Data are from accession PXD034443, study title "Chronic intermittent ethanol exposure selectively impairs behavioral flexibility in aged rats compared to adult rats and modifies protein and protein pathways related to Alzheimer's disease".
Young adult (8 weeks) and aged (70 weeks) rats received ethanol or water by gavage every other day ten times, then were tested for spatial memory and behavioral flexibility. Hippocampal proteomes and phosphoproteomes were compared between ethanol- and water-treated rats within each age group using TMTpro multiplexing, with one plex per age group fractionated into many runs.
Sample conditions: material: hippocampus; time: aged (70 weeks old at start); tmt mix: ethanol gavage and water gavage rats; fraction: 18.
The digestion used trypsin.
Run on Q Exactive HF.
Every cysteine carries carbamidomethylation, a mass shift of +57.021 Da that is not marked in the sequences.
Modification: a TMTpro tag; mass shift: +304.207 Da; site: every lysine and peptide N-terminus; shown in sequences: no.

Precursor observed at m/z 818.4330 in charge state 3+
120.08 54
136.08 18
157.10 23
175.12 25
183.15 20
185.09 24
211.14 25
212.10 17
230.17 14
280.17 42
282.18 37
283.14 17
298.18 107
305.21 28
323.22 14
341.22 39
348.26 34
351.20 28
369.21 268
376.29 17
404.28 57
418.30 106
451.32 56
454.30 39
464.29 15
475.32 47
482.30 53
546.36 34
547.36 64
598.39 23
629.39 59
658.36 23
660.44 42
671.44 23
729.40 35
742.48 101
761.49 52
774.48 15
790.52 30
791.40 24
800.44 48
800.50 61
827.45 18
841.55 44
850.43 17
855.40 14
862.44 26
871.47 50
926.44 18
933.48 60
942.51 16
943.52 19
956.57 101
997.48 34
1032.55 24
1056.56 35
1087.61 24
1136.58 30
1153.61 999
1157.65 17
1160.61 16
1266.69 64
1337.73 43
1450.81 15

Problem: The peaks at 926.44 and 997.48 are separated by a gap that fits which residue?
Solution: The separation is 71.04, consistent with alanine (A) at residue mass 71.04.

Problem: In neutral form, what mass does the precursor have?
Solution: (m/z − 1.00728) × 3 = 2452.277 Da.

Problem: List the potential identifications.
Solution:
  LPNLVDMAAQVAAGM(+15.99)AYIER, 99%

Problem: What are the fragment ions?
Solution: 136.08 is imm. Y, 175.12 is y1+, 305.21 is intact tag, 418.30 is b1+, 629.39 is b3+, 742.48 is b4+, 791.40 is y7-CH4SO+, 841.55 is b5+, 855.40 is y7+, 862.44 is y8-CH4SO+, 926.44 is y8+, 933.48 is y9-CH4SO+, 956.57 is b6+, 997.48 is y9+, 1032.55 is y10-CH4SO+, 1087.61 is b7+, 1160.61 is y11-CH4SO+

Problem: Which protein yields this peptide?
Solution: Tyrosine-protein kinase Fyn (Fyn, Q62844), residues 364 to 383.

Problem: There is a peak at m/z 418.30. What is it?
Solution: Ion: b1+. m/z: 418.30. Corresponds to the first residue (L), charge 1+.

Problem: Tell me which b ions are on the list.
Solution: b1, b3, b4, b5, b6 and b7.